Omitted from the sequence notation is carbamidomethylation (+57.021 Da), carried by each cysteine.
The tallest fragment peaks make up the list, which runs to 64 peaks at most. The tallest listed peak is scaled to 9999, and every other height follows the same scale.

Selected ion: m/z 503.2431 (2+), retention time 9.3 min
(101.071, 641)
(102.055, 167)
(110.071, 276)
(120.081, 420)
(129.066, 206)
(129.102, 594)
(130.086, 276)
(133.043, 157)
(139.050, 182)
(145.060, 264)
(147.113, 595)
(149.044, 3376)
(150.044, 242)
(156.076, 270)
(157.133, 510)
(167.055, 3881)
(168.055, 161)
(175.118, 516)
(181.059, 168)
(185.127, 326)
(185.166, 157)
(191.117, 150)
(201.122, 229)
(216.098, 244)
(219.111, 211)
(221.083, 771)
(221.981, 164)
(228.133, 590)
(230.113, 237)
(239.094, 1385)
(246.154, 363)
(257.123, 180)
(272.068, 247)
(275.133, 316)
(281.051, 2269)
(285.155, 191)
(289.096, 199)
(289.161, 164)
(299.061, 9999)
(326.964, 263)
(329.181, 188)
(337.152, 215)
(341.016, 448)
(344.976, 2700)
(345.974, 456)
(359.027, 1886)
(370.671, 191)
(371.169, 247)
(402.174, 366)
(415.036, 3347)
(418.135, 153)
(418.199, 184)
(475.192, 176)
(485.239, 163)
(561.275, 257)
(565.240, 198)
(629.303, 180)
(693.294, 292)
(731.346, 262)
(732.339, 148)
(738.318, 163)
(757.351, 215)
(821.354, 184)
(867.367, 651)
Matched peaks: y1 +R at 175.118 | y2 +N at 289.161 | y3 +E at 418.199 | y4 +M(ox) at 565.240 | y5 +Q at 693.294 | y6 +Q at 821.354 | b2 +LA at 185.127 | y5-CH4SO at 629.303 | y6-CH4SO at 757.351 | y6-H2O^2 at 402.174 | a2 at 157.133 | Q immonium at 101.071 | E immonium at 102.055
Possible peptides: {"LAQQM(ox)ENR": "probable, 90%"}
Modified residues: oxidation on M5; Chemical formula: C39H68N14O15S; Theoretical neutral mass: 1004.4709 Da; Mass error: +0.7 ppm; Matched intensity: 9%; Bonds covered: 6 of 7; Species: Homo sapiens; Observed mass: 1004.472 Da; Order not fixed by the main ion series: L1-A2

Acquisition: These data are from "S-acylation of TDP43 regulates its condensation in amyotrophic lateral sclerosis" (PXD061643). Sample species: Homo sapiens. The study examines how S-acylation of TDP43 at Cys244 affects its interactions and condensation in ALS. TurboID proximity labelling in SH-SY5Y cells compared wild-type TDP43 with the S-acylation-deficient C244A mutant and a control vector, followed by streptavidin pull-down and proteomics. Sample conditions: strain: SH-SY5Y; material: cells; genotype: control vector; extract: streptavidin pull-down. The sample was digested using trypsin. Spectra from Q Exactive, fragmentation method HCD.